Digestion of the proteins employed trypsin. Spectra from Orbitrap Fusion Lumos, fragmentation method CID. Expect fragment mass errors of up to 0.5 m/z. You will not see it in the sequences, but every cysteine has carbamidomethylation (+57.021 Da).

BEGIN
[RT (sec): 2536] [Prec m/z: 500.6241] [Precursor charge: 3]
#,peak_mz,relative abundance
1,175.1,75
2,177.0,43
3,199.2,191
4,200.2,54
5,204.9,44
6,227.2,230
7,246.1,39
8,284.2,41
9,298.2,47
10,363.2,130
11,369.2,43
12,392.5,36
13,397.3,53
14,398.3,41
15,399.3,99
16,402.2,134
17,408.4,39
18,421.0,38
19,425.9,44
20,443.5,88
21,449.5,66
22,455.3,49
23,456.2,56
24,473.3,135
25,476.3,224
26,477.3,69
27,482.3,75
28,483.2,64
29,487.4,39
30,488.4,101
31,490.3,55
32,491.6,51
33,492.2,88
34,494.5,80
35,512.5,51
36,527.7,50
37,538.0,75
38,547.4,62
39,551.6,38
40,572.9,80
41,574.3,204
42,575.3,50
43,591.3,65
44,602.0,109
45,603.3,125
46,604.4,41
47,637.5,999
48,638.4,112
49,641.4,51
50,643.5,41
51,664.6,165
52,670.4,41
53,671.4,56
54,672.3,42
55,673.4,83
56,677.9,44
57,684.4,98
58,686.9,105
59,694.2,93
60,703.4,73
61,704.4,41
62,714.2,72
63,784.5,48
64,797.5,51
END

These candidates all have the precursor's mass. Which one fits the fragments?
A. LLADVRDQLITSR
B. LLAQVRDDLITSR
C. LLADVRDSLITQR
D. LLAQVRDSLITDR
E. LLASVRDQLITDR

Answer: B
Count the b and y ions that match: 12 for A, 15 for B, 10 for C, 11 for D and 6 for E.

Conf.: high
Peak labels: 175.1 y1 | 199.2 a2 | 227.2 b2 | 298.2 b3 | 363.2 y3 | 476.3 y4 | 477.3 y4 isotope | 488.4 y8++ | 538.0 y9++ | 602.0 y10++ | 637.5 y11++ | 694.2 y12++